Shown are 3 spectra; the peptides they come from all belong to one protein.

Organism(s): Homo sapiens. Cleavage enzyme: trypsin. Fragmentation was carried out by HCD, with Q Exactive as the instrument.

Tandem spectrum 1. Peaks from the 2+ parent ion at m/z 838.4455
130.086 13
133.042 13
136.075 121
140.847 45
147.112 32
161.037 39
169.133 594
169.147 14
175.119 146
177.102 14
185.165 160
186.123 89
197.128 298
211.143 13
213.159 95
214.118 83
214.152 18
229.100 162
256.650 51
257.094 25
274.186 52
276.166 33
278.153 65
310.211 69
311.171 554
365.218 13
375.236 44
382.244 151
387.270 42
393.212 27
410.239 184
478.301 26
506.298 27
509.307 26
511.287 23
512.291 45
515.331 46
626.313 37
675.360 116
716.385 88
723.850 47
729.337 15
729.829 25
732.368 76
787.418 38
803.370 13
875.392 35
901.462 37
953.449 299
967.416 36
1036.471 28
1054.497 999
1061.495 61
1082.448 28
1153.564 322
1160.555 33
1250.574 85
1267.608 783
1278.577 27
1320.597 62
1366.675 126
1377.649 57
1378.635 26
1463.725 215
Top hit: VLPVNVTDYC(cam)QLVR 99%
Ion assignments:
130.086 13 ?
133.042 13 imm(C(cam))
136.075 121 imm(Y)
140.847 45 ?
147.112 32 ?
161.037 39 ?
169.133 594 PV-CO internal
169.147 14 ?
175.119 146 y1
177.102 14 ?
185.165 160 a2
186.123 89 VN-CO internal
197.128 298 PV internal
211.143 13 LP internal
213.159 95 b2
214.118 83 VN internal
214.152 18 ?
229.100 162 ?
256.650 51 ?
257.094 25 ?
274.186 52 y2
276.166 33 ?
278.153 65 ?
310.211 69 b3
311.171 554 PVN internal
365.218 13 ?
375.236 44 ?
382.244 151 ?
387.270 42 y3
393.212 27 ?
410.239 184 PVNV internal
478.301 26 ?
506.298 27 b5-NH3
509.307 26 ?
511.287 23 PVNVT internal
512.291 45 ?
515.331 46 y4
626.313 37 PVNVTD internal
675.360 116 y5
716.385 88 ?
723.850 47 y12-NH3^2+
729.337 15 ?
729.829 25 ?
732.368 76 y12^2+
787.418 38 ?
803.370 13 ?
875.392 35 ?
901.462 37 ?
953.449 299 y7
967.416 36 ?
1036.471 28 ?
1054.497 999 y8
1061.495 61 ?
1082.448 28 ?
1153.564 322 y9
1160.555 33 ?
1250.574 85 y10-NH3
1267.608 783 y10
1278.577 27 ?
1320.597 62 ?
1366.675 126 y11
1377.649 57 ?
1378.635 26 ?
1463.725 215 y12

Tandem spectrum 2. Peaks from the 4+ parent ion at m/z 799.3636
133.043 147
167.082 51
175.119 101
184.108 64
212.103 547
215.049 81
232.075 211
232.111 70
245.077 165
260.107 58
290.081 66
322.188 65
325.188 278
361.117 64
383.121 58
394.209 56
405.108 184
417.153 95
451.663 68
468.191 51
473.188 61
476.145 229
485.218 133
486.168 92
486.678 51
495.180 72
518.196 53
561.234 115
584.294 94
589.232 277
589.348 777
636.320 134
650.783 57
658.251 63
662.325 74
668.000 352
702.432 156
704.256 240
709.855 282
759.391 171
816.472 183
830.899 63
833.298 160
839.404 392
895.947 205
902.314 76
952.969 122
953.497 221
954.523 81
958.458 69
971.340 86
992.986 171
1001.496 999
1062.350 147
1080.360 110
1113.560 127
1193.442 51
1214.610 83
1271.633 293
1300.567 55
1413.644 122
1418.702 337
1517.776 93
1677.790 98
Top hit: AC(cam)EDIDEC(cam)SLPNIC(cam)VFGTC(cam)HNLPGLFR 99%
Ion assignments:
133.043 147 imm(C(cam))
167.082 51 ?
175.119 101 y1
184.108 64 PN-CO internal
212.103 547 PN internal
215.049 81 ?
232.075 211 b2
232.111 70 C(cam)V-CO internal
245.077 165 ED internal
260.107 58 C(cam)V internal
290.081 66 C(cam)E internal
322.188 65 y2
325.188 278 LPN internal
361.117 64 b3
383.121 58 ?
394.209 56 ?
405.108 184 C(cam)ED internal
417.153 95 ?
451.663 68 ?
468.191 51 ?
473.188 61 EDID internal
476.145 229 b4
485.218 133 PNIC(cam) internal
486.168 92 ?
486.678 51 ?
495.180 72 ?
518.196 53 ?
561.234 115 a5
584.294 94 ?
589.232 277 b5
589.348 777 y5
636.320 134 y11^2+
650.783 57 ?
658.251 63 ?
662.325 74 ?
668.000 352 y17^3+
702.432 156 y6
704.256 240 b6
709.855 282 y12^2+
759.391 171 y13^2+
816.472 183 y7
830.899 63 y14-NH3^2+
833.298 160 b7
839.404 392 y14^2+
895.947 205 y15^2+
902.314 76 ?
952.969 122 y16^2+
953.497 221 ?
954.523 81 ?
958.458 69 ?
971.340 86 ?
992.986 171 y17-NH3^2+
1001.496 999 y17^2+
1062.350 147 b9-H2O
1080.360 110 b9
1113.560 127 y9
1193.442 51 b10
1214.610 83 y10
1271.633 293 y11
1300.567 55 ?
1413.644 122 ?
1418.702 337 y12
1517.776 93 y13
1677.790 98 y14

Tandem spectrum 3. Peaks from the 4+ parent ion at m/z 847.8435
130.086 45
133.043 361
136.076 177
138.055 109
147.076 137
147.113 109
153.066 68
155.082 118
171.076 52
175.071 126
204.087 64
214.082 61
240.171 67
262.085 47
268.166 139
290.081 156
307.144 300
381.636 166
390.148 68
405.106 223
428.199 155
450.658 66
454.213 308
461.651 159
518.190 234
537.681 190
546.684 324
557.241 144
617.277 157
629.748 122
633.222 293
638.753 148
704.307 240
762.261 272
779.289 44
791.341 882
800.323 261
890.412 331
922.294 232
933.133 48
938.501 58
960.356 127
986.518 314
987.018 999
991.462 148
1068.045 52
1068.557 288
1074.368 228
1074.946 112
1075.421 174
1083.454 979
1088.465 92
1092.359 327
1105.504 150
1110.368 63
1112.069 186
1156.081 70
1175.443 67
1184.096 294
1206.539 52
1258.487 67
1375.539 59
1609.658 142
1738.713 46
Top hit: C(cam)EDIDEC(cam)STIPGIC(cam)EGGEC(cam)TNTVSSYFC(cam)K 99%
Ion assignments:
130.086 45 y1-NH3
133.043 361 a1
136.076 177 imm(Y)
138.055 109 ?
147.076 137 SS-CO internal
147.113 109 y1
153.066 68 ?
155.082 118 PG internal
171.076 52 ?
175.071 126 SS internal
204.087 64 ?
214.082 61 ?
240.171 67 ?
262.085 47 a2
268.166 139 IPG internal
290.081 156 b2
307.144 300 y2
381.636 166 ?
390.148 68 ?
405.106 223 b3
428.199 155 PGIC(cam) internal
450.658 66 ?
454.213 308 y3
461.651 159 ?
518.190 234 b4
537.681 190 ?
546.684 324 ?
557.241 144 PGIC(cam)E internal
617.277 157 y4
629.748 122 ?
633.222 293 b5
638.753 148 ?
704.307 240 y5
762.261 272 b6
779.289 44 ?
791.341 882 y6
800.323 261 ?
890.412 331 y7
922.294 232 b7
933.133 48 ?
938.501 58 ?
960.356 127 ?
986.518 314 ?
987.018 999 ?
991.462 148 y8
1068.045 52 ?
1068.557 288 ?
1074.368 228 ?
1074.946 112 y19-NH3^2+
1075.421 174 ?
1083.454 979 y19^2+
1088.465 92 y9-NH3
1092.359 327 b9-H2O
1105.504 150 y9
1110.368 63 b9
1112.069 186 ?
1156.081 70 ?
1175.443 67 ?
1184.096 294 ?
1206.539 52 y10
1258.487 67 ?
1375.539 59 ?
1609.658 142 y14
1738.713 46 y15

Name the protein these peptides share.
Fibrillin-1 (FBN1, P35555).